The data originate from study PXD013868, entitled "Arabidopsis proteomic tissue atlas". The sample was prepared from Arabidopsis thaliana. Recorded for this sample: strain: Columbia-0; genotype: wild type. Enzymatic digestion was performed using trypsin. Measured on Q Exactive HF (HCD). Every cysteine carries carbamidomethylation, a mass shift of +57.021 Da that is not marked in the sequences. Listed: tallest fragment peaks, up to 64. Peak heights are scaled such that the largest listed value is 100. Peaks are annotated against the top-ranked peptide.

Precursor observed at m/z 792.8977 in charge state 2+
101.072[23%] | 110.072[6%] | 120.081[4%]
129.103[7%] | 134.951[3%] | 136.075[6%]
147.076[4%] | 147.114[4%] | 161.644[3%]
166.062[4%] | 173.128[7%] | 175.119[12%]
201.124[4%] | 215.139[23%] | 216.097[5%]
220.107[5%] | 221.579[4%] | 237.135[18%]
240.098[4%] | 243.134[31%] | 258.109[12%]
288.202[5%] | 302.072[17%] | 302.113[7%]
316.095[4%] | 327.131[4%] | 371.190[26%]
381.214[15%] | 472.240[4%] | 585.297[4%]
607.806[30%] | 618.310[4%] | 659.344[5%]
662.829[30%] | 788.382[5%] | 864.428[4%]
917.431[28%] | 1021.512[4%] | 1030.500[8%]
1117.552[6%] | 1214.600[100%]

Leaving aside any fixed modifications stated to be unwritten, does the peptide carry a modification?
The answer is no.

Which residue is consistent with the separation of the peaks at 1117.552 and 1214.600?
A gap of 97.048 fits proline (P), residue mass 97.053.

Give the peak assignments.
175.119 y(1), 288.202 y(2), 659.344 y(5), 788.382 y(6), 917.431 y(7), 1030.500 y(8), 1117.552 y(9), 1214.600 y(10), 607.806 y(10)++, 243.134 b(2), 371.190 b(3), 662.829 y(11)-H2O++, 215.139 a(2), 173.128 internal SI-CO, 201.124 internal SI, 240.098 internal EQ-H2O, 258.109 internal EQ, 101.072 Q immonium

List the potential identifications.
LEQPSIEENQELR, 0.99

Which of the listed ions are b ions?
b2 and b3.